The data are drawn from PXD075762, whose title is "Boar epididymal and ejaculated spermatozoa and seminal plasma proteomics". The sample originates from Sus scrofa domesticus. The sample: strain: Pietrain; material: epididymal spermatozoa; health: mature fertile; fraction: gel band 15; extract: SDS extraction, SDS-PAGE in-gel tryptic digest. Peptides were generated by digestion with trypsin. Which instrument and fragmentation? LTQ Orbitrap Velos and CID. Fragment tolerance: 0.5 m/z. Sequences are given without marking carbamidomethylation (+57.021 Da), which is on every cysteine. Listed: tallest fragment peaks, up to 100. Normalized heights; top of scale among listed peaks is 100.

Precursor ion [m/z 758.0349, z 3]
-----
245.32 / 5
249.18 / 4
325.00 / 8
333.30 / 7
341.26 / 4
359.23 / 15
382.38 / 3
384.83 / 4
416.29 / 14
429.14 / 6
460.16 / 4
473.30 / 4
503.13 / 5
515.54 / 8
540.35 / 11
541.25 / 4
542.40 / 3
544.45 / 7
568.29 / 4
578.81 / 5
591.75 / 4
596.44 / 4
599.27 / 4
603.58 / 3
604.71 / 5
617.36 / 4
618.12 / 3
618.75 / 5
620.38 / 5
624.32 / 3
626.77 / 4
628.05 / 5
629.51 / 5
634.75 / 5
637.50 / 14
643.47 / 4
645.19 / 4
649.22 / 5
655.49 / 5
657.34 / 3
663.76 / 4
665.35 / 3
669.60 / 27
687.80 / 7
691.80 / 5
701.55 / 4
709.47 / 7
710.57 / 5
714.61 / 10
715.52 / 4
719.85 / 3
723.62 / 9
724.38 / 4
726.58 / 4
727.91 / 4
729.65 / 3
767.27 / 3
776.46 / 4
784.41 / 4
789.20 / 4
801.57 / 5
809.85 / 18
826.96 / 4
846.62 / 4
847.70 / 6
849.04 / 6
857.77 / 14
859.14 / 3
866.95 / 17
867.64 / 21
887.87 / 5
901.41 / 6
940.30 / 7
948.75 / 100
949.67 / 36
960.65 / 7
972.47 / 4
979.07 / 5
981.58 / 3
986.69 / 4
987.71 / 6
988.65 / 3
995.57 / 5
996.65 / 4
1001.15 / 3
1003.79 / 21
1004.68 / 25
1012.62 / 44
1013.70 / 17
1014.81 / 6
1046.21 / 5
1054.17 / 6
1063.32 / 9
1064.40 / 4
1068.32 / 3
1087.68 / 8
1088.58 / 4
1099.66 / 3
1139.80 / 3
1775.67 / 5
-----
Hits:
* FTQYDENTWTEVNEVKLR - 0.99
Modified residues: none
Precursor error: +0.9 ppm
Share of listed intensity explained: 44%
Protein match: Amine oxidase (IL4I1, A0A8D0TQD1)
Assigned peaks: 249.18 is b2; 359.23 is b3-18; 416.29 is y3; 515.54 is y4; 540.35 is b4; 541.25 is b4 M+1; 544.45 is y9(2+); 637.50 is y10(2+); 655.49 is b5; 669.60 is y16-18(3+); 784.41 is b6; 809.85 is y13(2+); 857.77 is y7; 866.95 is y14(2+); 948.75 is y15(2+); 986.69 is y8; 1003.79 is y16-18(2+); 1012.62 is y16(2+); 1063.32 is y17(2+); 1087.68 is y9; 1088.58 is y9 M+1